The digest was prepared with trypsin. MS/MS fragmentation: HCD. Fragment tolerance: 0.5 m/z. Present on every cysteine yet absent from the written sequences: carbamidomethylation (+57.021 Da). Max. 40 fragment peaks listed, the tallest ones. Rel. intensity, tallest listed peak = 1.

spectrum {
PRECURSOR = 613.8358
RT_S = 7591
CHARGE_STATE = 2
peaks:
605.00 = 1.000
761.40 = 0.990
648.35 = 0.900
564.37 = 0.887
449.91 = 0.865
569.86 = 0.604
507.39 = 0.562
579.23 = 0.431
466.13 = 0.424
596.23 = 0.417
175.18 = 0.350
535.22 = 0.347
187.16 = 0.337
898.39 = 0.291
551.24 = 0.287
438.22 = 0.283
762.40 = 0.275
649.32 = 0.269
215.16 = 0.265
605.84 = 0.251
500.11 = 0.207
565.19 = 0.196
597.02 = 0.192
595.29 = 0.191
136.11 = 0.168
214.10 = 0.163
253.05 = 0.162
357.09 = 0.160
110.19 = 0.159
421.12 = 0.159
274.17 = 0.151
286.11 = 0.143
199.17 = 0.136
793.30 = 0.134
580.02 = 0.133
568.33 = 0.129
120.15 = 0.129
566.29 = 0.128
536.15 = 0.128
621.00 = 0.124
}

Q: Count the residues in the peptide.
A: Length: 10 residues.

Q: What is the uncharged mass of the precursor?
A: M = (m/z − 1.00728) × 2 = 1225.657 Da.

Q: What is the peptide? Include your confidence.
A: VNDHLLNFVR
Certainty: 0.99

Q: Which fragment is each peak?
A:
parent-H2O^2+: 605.00
y_6: 761.40
y_5: 648.35
y_9^2+: 564.37
y_7^2+: 449.91
y_8^2+: 507.39
b_5: 579.23
b_4: 466.13
y_1: 175.18
y_4: 535.22
y_7: 898.39
a_5: 551.24
a_4: 438.22
y_6 isotope: 762.40
y_5 isotope: 649.32
b_2: 214.10
y_3: 421.12
y_2: 274.17
immonium F: 120.15
y_4 isotope: 536.15

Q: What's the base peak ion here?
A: The peak at m/z 605.00 is the ion parent-H2O^2+, which here means the whole peptide after loss of water.